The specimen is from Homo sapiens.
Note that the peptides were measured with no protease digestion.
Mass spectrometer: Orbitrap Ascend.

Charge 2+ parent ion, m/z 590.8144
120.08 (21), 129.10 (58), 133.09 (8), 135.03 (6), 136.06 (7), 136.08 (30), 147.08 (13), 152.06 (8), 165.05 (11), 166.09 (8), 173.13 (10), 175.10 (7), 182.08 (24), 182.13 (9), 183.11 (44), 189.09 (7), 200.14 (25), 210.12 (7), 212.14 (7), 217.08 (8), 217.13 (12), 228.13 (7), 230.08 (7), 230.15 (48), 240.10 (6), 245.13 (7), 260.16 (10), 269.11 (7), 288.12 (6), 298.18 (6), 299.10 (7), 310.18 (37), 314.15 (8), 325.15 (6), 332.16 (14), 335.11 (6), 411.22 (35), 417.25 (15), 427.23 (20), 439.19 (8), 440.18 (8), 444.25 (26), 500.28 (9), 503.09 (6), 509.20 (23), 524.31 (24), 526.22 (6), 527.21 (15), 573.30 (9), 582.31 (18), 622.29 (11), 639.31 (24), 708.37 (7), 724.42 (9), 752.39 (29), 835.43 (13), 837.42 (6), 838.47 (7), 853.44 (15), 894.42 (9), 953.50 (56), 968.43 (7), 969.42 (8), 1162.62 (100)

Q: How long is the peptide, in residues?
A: Number of residues: 10.

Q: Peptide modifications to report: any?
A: None.

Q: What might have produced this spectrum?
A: QVDNSLITKY, 99%

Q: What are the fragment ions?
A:
136.08,immonium Y
182.08,y_1
200.14,a_2
210.12,b_2-H2O
228.13,b_2
310.18,y_2
325.15,b_3-H2O
411.22,y_3
439.19,b_4-H2O
440.18,b_4-NH3
500.28,b_9++
524.31,y_4
526.22,b_5-H2O
527.21,b_5-NH3
639.31,b_6-H2O
724.42,y_6
752.39,b_7-H2O
838.47,y_7
853.44,b_8-H2O
953.50,y_8

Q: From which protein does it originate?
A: Protein PRR14L (PRR14L, Q5THK1), residues 815 to 824.

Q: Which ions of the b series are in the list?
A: b2 and b9.

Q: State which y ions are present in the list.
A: y1, y2, y3, y4, y6, y7 and y8.

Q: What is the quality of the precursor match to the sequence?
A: Since the calculated m/z is 590.8141, the error works out to +0.6 ppm.